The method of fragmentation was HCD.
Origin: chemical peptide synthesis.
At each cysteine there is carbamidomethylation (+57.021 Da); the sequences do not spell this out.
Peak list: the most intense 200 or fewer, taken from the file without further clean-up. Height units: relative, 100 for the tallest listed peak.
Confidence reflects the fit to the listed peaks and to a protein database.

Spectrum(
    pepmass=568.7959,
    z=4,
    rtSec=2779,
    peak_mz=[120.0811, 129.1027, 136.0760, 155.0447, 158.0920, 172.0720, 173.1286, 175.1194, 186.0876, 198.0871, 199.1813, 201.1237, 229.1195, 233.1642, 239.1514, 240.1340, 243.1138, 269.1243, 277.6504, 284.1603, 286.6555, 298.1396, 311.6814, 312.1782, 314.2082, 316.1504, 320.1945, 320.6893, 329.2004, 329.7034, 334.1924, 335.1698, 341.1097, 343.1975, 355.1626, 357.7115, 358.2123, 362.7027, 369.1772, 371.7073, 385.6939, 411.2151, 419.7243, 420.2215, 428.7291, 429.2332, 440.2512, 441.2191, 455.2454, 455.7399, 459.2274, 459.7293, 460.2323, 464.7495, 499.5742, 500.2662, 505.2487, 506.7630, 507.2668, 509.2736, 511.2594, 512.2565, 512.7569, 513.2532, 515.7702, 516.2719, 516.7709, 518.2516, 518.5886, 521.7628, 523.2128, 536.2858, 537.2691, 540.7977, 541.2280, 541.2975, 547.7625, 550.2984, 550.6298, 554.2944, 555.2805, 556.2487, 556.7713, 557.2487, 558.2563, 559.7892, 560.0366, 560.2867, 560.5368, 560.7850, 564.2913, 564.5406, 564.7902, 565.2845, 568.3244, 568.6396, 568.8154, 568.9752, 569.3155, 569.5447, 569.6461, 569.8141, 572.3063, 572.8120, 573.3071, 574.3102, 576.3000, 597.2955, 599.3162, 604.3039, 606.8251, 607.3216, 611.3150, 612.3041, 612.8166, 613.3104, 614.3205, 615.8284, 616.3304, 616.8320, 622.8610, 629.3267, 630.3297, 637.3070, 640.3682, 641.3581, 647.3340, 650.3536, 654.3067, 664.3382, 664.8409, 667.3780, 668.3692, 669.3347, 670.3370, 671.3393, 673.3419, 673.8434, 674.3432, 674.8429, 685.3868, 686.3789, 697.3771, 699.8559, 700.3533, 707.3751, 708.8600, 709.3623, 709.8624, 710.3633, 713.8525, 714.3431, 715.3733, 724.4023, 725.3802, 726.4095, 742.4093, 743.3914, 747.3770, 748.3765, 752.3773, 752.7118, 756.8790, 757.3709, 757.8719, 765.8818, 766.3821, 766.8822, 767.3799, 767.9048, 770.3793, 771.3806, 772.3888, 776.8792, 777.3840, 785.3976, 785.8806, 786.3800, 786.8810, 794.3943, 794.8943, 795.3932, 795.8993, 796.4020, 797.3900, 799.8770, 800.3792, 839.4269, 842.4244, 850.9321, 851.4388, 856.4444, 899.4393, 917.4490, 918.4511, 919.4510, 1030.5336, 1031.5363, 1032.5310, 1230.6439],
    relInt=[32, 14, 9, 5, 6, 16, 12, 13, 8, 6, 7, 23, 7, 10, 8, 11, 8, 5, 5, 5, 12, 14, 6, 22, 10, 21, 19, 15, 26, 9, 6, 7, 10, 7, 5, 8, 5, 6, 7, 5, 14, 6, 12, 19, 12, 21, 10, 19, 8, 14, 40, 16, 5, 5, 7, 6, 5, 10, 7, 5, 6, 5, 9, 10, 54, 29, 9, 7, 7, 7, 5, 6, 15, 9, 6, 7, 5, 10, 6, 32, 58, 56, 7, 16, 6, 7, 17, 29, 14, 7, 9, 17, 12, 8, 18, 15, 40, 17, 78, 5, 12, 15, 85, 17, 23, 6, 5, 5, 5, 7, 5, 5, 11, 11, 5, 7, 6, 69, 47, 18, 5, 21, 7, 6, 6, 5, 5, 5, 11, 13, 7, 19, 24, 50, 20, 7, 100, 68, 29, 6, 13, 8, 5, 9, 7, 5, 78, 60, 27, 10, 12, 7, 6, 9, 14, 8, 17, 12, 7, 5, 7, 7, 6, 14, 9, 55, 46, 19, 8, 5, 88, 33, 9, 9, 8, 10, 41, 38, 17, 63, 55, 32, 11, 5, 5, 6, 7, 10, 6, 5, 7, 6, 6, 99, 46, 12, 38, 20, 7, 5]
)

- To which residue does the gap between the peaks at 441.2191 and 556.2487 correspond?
  Between the peaks lies a gap of 115.0296, matching aspartate (D), for which the residue mass is 115.0269.

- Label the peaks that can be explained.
  175.1194 y1 +R, 312.1782 y2 +H, 441.2191 y3 +E, 556.2487 y4 +D, 186.0876 y4+++, 669.3347 y5 +L, 335.1698 y5++, 770.3793 y6 +T, 385.6939 y6++, 917.4490 y7 +F, 459.2274 y7++, 1030.5336 y8 +L, 515.7702 y8++, 1230.6439 y10 +SL, 615.8284 y10++, 673.3419 y11++ +D, 708.8600 y12++ +A, 765.8818 y13++ +N, 794.3943 y14++ +G, 850.9321 y15++ +I, 715.3733 y19+++, 572.3063 b5, 286.6555 b5++, 685.3868 b6 +I, 343.1975 b6++, 742.4093 b7 +G, 371.7073 b7++, 428.7291 b8++ +N, 521.7628 b10++ +AD, 565.2845 b11++ +S, 158.0920 y1-NH3, 899.4393 y7-H2O, 506.7630 y8-H2O++, 606.8251 y10-H2O++, 664.3382 y11-H2O++, 699.8559 y12-H2O++, 756.8790 y13-H2O++, 757.3709 y13-NH3++, 785.8806 y14-NH3++, 842.4244 y15-NH3++, 239.1514 b2-H2O, 240.1340 b2-NH3, 120.0811 b2-H2O++, 440.2512 b4-NH3, 554.2944 b5-H2O, 555.2805 b5-NH3, 277.6504 b5-H2O++, 667.3780 b6-H2O, 334.1924 b6-H2O++, 724.4023 b7-H2O, 725.3802 b7-NH3, 362.7027 b7-H2O++, 839.4269 b8-NH3, 419.7243 b8-H2O++, 420.2215 b8-NH3++, 455.2454 b9-H2O++, 455.7399 b9-NH3++, 512.7569 b10-H2O++, 513.2532 b10-NH3++, 556.7713 b11-NH3++, 612.8166 b12-H2O++, 564.2913 parent-H2O++++, 564.5406 parent-NH3++++, 172.0720 internal-GN, 173.1286 internal-SL-CO, 201.1237 internal-SL, 229.1195 internal-LD, 298.1396 internal-SLD-H2O, 314.2082 internal-SLL, 316.1504 internal-SLD, 429.2332 internal-SLDI, 459.7293 y7++ M+1, 460.2323 y7++ M+2, 507.2668 y8-H2O++ M+1, 516.2719 y8++ M+1, 516.7709 y8++ M+2, 557.2487 y4 M+1, 558.2563 y4 M+2, 564.7902 parent-NH3++++ M+1, 573.3071 b5 M+1, 574.3102 b5 M+2, 607.3216 y10-H2O++ M+1, 616.3304 y10++ M+1, 616.8320 y10++ M+2, 664.8409 y11-H2O++ M+1, 670.3370 y5 M+1, 671.3393 y5 M+2, 673.8434 y11++ M+1, 674.3432 y11++ M+2, 674.8429 y11++ M+3, 700.3533 y12-H2O++ M+1, 709.3623 y12++ M+1, 709.8624 y12++ M+2, 710.3633 y12++ M+3, 757.8719 y13-NH3++ M+1, 766.3821 y13++ M+1, 766.8822 y13++ M+2, 767.3799 y13++ M+3, 771.3806 y6 M+1, 772.3888 y6 M+2, 786.3800 y14-NH3++ M+1, 786.8810 y14-NH3++ M+2, 794.8943 y14++ M+1, 795.3932 y14++ M+2, 795.8993 y14++ M+3, 851.4388 y15++ M+1, 918.4511 y7 M+1, 919.4510 y7 M+2, 1031.5363 y8 M+1, 1032.5310 y8 M+2

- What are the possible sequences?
  QKSLDIGNADSLLFTLDEHR
Certainty: 99%

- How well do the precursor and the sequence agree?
  Calculation gives m/z 568.7947, hence an error of +2.2 ppm.